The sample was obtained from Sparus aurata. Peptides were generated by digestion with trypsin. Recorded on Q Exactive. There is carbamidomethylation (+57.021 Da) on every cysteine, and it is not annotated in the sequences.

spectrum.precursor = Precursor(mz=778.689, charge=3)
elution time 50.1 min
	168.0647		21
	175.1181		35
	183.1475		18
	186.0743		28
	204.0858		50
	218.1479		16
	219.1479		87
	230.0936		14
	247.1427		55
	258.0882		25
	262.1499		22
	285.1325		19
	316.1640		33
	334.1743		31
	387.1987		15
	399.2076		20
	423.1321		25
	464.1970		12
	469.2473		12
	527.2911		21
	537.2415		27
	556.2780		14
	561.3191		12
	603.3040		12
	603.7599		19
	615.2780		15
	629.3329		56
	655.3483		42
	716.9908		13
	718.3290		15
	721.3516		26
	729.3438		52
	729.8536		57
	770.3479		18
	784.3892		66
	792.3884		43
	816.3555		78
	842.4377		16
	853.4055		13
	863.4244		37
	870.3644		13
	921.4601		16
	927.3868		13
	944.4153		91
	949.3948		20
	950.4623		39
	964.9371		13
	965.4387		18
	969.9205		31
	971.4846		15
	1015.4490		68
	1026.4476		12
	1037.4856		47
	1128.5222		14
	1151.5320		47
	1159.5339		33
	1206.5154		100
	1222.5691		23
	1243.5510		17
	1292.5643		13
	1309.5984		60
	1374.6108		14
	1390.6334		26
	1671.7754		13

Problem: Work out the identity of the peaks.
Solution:
y1+ 175.1181
y2+ 262.1499
y3+ 399.2076
CFD internal 423.1321
b8-NH3++ 464.1970
b4+ 469.2473
b9-H2O++ 537.2415
b5+ 556.2780
b10++ 603.7599
y5+ 615.2780
b6+ 655.3483
b7+ 784.3892
y7+ 816.3555
b8-NH3+ 927.3868
b8+ 944.4153
y9+ 1015.4490
y10+ 1128.5222
b10+ 1206.5154
y11+ 1243.5510
b12+ 1390.6334

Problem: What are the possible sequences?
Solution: RNPTSVECFDLAQSNSEHSR
Probability correct: 0.99